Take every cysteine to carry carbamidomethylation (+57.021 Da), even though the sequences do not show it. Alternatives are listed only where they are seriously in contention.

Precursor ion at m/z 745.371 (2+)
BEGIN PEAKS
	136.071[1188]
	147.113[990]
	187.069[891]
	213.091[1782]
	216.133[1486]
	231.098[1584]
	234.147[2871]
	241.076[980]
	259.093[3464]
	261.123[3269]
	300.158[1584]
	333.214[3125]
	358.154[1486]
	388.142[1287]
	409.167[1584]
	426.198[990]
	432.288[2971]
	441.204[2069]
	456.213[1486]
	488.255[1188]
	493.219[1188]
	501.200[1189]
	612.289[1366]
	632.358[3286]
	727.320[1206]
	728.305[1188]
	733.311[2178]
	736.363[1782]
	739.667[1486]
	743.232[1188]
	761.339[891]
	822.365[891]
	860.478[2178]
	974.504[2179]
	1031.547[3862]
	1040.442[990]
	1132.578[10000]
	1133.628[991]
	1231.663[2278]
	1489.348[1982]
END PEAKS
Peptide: EEVTGNDIAEVVSK (99%)
Molecular formula: C62H104N16O26; Theoretical neutral mass: 1488.7308 Da; Share of listed intensity explained: 61%; Backbone bonds with an ion: 10 of 13
Fragment annotation: 147.11 [y1], 216.13 [y2-18], 231.10 [a2], 234.15 [y2], 259.09 [b2], 300.16 [DIA internal], 333.21 [y3], 358.15 [b3], 432.29 [y4], 441.20 [b4-18], 632.36 [y6], 736.36 [parent-18^2], 860.48 [y8], 974.50 [y9], 1031.55 [y10], 1040.44 [b10-18], 1132.58 [y11], 1231.66 [y12]

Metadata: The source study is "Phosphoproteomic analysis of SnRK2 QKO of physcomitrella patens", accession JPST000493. The study looks for phosphoproteins that act downstream of SnRK2 protein kinases in abscisic acid (ABA) signalling in the moss Physcomitrella patens. Phosphoproteomes of a SnRK2 quadruple knockout mutant were measured by label-free LC-MS/MS, presumably alongside wild type. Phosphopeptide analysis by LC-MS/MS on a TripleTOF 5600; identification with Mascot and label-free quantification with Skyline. Conditions of this sample: organism: Physcomitrella patens. Enzyme: trypsin. The mass spectrometer was TripleTOF 5600.